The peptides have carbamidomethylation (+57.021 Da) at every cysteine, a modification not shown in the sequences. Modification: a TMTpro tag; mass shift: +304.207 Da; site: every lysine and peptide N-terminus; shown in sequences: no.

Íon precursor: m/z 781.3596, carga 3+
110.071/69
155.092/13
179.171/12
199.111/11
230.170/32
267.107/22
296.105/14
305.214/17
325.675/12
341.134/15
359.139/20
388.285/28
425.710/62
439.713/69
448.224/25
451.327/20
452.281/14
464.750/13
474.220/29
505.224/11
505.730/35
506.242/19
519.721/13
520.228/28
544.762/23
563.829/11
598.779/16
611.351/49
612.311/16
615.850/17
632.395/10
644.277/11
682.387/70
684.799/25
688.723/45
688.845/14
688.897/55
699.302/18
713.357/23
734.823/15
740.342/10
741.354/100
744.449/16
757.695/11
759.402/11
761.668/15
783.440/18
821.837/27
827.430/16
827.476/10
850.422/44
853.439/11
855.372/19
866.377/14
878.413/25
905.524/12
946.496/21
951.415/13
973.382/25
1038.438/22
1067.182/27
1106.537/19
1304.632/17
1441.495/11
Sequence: FCEHCPTCYTACK
How sure: 99%
Mods: only the fixed ones
Elemental formula: C87[13C]14H154N22[15N]4O29S4
Theoretical neutral mass: 2341.0609 Da
Precursor error: -1.7 ppm
Share of listed intensity explained: 48%
Cleavages seen: 11 of 12
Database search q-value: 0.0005
Source protein: Integrin beta-8 (ITGB8, P26012)
Residues: 623-635
Organism: Homo sapiens
Fragment ions: 451.327 y1, 611.351 y2, 682.387 y3, 783.440 y4, 946.496 y5, 1106.537 y6, 1304.632 y8, 452.281 b1, 612.311 b2, 741.354 b3, 878.413 b4, 439.713 b4++, 1038.438 b5, 519.721 b5++, 866.377 b11++, 464.750 y5-H2O++, 544.762 y6-H2O++, 821.837 b10-H2O++, 713.357 a3, 850.422 a4, 267.107 int. EH, 359.139 int. CPT, 110.071 imm(H), 305.214 cleaved tag

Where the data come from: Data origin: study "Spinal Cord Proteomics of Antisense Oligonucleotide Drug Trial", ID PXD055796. Sample origin: Homo sapiens. Sample conditions: run type: fraction series; material: spinal cord tissue; extract: high-pH reversed-phase peptide fraction; fraction: 87. Peptides were generated by digestion with trypsin. Which instrument and fragmentation? Orbitrap Astral and HCD.